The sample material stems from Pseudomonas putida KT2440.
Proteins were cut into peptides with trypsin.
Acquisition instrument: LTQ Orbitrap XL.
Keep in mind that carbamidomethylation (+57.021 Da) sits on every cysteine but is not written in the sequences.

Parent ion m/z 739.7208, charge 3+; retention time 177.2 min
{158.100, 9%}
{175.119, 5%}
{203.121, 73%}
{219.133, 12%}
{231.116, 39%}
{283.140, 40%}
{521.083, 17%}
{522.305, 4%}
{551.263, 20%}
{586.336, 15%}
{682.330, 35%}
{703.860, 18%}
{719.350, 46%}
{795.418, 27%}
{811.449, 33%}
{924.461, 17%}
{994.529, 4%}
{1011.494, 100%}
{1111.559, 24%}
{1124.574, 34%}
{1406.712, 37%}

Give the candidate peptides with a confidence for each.
MVLKNPQPGQISELCAYLR
Assignment confidence: 0.99
Runners-up: none found

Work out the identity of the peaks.
175.119: y1 +R
522.305: y4 +AYL
682.330: y5 +C
795.418: y6 +L
924.461: y7 +E
1011.494: y8 +S
1124.574: y9 +I
1406.712: y12 +PGQ
703.860: y12^2
231.116: b2 +MV
586.336: b5 +LKN
811.449: b7 +PQ
203.121: a2
283.140: int(QPG)